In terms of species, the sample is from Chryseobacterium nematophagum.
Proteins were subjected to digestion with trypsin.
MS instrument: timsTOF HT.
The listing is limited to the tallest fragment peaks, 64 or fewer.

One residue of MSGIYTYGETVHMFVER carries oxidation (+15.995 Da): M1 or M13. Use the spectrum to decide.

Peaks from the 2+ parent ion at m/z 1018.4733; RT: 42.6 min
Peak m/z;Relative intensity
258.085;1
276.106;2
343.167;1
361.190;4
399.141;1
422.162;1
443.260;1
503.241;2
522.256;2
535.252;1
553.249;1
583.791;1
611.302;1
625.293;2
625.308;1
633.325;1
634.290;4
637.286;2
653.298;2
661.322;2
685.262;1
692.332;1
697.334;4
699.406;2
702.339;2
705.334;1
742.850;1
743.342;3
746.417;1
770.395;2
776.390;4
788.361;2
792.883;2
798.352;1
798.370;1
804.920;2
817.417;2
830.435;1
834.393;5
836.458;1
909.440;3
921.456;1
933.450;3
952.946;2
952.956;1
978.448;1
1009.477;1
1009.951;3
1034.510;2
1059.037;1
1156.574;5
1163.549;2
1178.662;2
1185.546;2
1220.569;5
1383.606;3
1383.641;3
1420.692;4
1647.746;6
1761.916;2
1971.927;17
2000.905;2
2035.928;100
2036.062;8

M13 bears the modification, and the peptide is MSGIYTYGETVHM[Oxidation]FVER. Localization to M13 is in line with y6 at 834.393, y10 at 1220.569 and y13 at 1647.746; localization to M1 is not.

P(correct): 99%
Identified fragments: 697.334 is y5, 834.393 is y6, 933.450 is y7, 1034.510 is y8, 1163.549 is y9, 1220.569 is y10, 1383.641 is y11, 692.332 is y11 2+, 742.850 is y12 2+, 1647.746 is y13, 909.440 is y15 2+, 952.946 is y16 2+, 276.106 is b3, 653.298 is b6, 770.395 is y6-CH4SO, 1156.574 is y10-CH4SO, 1420.692 is y12-CH4SO, 798.352 is b7-H2O, 1009.477 is parent-H2O 2+, 1009.951 is parent-NH3 2+, 2035.928 is parent
Likely interfering peptide: IDDAFVGEGVVVHPNIVEK (2+, m/z 1019.04): 661.322 is b6, 699.406 is y6, 836.458 is y7, 1761.916 is b17